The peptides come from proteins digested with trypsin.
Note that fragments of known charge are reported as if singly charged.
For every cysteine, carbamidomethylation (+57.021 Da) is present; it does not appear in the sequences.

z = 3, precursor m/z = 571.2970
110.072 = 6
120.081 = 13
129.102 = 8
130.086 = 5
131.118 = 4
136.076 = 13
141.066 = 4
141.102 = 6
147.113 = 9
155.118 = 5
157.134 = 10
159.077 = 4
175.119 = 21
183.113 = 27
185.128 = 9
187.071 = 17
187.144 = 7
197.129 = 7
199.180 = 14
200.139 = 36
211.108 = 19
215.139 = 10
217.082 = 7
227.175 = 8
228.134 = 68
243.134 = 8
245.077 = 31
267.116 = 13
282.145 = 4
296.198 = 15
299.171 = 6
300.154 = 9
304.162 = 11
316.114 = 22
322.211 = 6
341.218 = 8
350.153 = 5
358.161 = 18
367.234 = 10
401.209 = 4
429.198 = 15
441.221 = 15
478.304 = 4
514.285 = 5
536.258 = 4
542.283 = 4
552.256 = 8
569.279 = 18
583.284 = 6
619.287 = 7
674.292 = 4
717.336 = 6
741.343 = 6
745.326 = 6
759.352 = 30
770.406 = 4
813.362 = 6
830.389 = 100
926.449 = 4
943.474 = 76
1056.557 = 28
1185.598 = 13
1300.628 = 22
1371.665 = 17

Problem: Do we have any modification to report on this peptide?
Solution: Yes, the peptide bears oxidation to kynurenine on W10.

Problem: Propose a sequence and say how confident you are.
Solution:
- INLADELLAW[+3.9949]QHER [90%]

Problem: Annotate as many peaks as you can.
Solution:
110.072,immonium H
157.134,internal LA-CO
159.077,internal AD-CO
175.119,y1
185.128,internal LA
187.071,internal AD
199.180,internal LL-CO
200.139,a2
211.108,b2-NH3
215.139,internal EL-CO
217.082,internal DE-CO
227.175,internal LL
228.134,b2
243.134,internal EL
245.077,internal DE
299.171,internal NLA
300.154,internal LAD
304.162,y2
316.114,internal ADE
341.218,b3
358.161,internal DEL
429.198,internal LADE
441.221,y3
552.256,y4-NH3
569.279,y4
741.343,y5-H2O
759.352,y5
813.362,y6-NH3
830.389,y6
926.449,y7-NH3
943.474,y7
1056.557,y8
1185.598,y9
1300.628,y10
1371.665,y11

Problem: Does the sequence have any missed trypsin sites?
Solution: Zero missed sites.

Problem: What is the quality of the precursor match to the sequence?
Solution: The expected m/z is 571.2969, making the error +0.1 ppm.

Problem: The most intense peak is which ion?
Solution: Peak m/z 830.389 -> y6: the last 6 residues (AWQHER), charge 1+.